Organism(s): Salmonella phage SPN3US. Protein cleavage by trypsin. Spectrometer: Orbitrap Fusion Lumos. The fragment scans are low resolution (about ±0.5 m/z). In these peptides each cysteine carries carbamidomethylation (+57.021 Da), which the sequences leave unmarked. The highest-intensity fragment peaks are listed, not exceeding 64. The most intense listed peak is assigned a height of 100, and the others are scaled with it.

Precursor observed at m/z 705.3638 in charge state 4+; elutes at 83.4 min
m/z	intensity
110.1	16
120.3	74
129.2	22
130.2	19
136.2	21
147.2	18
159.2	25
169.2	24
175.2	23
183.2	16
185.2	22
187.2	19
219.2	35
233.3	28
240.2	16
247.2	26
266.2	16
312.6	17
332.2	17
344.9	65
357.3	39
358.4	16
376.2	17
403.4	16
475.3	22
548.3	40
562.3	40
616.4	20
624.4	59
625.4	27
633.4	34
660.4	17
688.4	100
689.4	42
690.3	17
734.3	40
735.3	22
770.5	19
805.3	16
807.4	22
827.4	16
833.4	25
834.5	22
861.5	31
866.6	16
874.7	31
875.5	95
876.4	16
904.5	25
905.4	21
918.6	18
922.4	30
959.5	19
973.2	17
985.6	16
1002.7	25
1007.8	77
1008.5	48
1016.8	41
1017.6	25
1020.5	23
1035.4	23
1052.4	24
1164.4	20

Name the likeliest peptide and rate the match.
ERFDWVAFDESRPLPVSVPSM[Oxidation]PLK
Conf.: 0.99

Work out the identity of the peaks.
688.4 (y(6)); 120.3 (Imm-F); 344.9 (y(6)^2); 689.4 (y(6) 13C); 1016.8 (b(17)^2); 734.3 (b(5)); 548.3 (b(4)); 357.3 (y(3)); 874.7 (y(8) or b(14)^2); 904.5 (b(7)); 159.2 (Imm-W); 833.4 (b(6)); 129.2 (y(1)-H2O); 735.3 (b(5) 13C); 147.2 (y(1)); 973.2 (b(16)^2); 827.4 (y(15)^2)

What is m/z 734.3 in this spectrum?
For m/z 734.3, the assignment is b(5): the first 5 residues (ERFDW), charge 1+.

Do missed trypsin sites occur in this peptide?
1 in total, after R2.

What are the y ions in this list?
y1, y3, y6 and y15.